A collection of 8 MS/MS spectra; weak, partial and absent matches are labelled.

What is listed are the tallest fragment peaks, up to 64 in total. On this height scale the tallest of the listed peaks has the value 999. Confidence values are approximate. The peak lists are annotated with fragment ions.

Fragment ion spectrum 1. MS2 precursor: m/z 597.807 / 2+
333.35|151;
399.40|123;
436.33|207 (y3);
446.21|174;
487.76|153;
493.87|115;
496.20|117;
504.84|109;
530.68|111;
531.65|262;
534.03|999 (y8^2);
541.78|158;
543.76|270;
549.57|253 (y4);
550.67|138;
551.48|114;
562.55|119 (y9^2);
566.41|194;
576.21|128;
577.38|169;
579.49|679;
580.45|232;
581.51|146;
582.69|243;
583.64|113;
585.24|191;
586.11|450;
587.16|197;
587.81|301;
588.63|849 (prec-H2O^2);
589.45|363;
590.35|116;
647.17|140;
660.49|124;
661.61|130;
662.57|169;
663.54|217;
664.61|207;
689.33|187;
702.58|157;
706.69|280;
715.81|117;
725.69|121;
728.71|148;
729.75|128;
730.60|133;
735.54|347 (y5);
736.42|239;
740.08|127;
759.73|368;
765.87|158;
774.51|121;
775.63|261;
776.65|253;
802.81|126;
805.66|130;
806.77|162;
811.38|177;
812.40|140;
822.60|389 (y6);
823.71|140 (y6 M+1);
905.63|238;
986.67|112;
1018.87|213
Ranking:
- AGPFSWIFNR [high]
Share of listed intensity explained: 24%
Observed mass: 1193.599 Da
Residues the ladder does not order: P3-F4, F8-R10

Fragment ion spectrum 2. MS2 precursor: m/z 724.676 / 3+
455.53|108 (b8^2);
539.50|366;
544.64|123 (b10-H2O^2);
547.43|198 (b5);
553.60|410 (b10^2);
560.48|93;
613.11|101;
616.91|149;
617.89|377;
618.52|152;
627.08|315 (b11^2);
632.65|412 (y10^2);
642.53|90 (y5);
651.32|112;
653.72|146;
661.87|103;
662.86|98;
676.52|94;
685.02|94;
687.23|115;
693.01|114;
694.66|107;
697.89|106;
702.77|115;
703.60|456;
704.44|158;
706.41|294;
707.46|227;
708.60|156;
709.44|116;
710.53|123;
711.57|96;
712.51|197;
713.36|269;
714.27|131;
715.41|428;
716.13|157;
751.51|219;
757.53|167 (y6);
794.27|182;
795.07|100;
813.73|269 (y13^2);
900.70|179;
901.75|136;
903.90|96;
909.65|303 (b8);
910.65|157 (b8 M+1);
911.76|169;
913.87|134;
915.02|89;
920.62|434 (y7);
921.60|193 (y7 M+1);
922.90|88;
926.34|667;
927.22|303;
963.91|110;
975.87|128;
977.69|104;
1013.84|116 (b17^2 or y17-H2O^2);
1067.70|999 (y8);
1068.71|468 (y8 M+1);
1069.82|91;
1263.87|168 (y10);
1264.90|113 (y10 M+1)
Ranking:
- KDVGFSQM(ox)PVFYDGQFYK [high]
Share of listed intensity explained: 39%
Observed mass: 2171.006 Da
Residues the ladder does not order: K1-F5, S6-M8, P9-V10, G14-K18

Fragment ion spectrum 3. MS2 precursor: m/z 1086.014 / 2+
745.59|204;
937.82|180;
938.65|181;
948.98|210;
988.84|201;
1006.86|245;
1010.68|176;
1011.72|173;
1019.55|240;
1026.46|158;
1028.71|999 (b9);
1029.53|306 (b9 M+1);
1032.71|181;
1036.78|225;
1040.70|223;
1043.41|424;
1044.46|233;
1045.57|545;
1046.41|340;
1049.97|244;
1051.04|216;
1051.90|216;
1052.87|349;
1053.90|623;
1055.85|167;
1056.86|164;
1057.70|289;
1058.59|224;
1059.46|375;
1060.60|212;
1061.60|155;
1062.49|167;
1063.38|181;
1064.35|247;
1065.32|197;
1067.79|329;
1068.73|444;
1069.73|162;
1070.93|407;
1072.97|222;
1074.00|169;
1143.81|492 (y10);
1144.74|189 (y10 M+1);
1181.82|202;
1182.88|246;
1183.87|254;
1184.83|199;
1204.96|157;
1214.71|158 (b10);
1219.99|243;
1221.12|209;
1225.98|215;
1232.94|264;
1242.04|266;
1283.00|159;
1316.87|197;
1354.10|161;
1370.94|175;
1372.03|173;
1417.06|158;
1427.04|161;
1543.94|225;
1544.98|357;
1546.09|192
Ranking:
- RPENTFPADWGVSAYFADK [low]
Observed mass: 2170.013 Da

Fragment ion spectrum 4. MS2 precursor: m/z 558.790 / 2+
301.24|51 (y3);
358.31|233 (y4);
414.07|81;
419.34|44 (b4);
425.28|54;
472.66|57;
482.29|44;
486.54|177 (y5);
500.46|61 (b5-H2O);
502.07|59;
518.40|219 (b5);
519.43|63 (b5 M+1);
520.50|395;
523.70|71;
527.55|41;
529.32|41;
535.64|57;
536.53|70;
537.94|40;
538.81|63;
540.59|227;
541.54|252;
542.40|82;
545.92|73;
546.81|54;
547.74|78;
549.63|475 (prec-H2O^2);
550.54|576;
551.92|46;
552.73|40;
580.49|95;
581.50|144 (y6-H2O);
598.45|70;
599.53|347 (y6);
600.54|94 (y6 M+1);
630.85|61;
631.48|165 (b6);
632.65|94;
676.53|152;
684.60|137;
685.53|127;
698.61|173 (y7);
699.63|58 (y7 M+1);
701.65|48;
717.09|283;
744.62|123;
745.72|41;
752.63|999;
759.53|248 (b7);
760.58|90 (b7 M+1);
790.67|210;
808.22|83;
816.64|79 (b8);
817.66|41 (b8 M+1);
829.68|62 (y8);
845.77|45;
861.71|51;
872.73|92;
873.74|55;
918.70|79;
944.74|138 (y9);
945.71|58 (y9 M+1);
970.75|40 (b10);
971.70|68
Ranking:
- ATDMVIQGPGK [high]
Share of listed intensity explained: 36%
Observed mass: 1115.565 Da
Residues the ladder does not order: A1-T2, P9-G10

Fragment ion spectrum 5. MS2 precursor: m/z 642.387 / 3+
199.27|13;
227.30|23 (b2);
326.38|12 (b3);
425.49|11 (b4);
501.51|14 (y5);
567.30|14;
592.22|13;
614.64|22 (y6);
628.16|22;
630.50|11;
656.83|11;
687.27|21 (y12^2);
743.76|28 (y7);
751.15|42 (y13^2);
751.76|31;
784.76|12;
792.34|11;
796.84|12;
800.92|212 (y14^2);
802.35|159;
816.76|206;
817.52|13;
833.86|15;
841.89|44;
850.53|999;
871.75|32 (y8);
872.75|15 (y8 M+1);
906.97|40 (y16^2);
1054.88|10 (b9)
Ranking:
- LLVVKPEFQQELAGILK [high]
Share of listed intensity explained: 23%
Observed mass: 1924.139 Da
Residues the ladder does not order: P6-Q9, A13-K17

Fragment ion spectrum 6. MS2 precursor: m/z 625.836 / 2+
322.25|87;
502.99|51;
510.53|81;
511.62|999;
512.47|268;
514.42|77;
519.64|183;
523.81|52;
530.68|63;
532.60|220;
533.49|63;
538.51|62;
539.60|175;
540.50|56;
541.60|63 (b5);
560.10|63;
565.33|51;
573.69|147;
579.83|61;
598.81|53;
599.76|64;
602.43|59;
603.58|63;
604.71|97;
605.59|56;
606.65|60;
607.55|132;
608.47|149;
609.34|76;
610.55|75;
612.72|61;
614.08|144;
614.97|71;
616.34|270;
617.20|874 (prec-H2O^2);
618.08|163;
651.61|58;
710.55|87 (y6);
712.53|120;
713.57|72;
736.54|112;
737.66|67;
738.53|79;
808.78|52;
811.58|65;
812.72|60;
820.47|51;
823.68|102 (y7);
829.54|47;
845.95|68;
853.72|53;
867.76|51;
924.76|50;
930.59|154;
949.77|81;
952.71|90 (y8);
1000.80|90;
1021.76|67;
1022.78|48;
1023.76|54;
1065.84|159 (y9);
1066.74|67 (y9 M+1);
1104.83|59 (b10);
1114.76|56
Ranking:
- GKLEITFDAEK [high]
Share of listed intensity explained: 20%
Observed mass: 1249.657 Da
Residues the ladder does not order: G1-K2, T6-E10

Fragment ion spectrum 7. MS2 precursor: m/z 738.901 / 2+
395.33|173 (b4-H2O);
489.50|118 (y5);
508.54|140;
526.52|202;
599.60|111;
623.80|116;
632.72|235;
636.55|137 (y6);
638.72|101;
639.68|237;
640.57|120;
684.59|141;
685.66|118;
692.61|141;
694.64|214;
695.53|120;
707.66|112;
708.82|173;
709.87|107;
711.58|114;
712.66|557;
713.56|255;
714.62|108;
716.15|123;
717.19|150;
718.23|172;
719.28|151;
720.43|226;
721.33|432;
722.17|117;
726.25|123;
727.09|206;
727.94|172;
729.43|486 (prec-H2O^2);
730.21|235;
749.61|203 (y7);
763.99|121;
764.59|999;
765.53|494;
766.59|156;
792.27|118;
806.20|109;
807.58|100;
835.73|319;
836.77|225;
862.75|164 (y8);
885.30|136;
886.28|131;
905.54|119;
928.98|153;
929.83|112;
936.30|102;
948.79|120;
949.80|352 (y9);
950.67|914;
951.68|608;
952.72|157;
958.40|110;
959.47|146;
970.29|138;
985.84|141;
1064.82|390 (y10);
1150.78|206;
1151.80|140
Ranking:
- ELGLDSLLM(ox)GAITK [medium]
Observed mass: 1475.787 Da

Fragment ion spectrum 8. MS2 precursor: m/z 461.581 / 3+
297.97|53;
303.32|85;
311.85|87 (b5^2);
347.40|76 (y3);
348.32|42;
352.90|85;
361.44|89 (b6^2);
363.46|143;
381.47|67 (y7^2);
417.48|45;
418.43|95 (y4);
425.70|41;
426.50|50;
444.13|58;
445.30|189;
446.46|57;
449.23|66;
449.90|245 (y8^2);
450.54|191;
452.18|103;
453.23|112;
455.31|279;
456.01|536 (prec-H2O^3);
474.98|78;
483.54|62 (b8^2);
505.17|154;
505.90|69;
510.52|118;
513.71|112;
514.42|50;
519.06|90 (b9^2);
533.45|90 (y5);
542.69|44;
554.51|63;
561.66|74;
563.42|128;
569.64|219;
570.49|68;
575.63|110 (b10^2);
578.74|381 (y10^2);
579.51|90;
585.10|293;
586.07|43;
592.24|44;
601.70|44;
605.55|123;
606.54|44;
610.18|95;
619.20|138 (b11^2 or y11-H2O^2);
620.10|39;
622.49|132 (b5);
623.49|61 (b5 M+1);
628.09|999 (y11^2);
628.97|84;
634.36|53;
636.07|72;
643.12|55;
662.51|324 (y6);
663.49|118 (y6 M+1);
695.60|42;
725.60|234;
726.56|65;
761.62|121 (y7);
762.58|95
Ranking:
- KVEQHVEDALSK [high]
Share of listed intensity explained: 47%
Observed mass: 1381.721 Da
Residues the ladder does not order: E3-Q4, S11-K12

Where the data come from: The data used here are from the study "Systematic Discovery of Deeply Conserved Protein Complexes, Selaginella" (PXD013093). Taxon: Selaginella moellendorffii. The peptides come from proteins digested with trypsin. Instrument used: Orbitrap Fusion Lumos. Expect fragment mass errors of up to 0.5 m/z.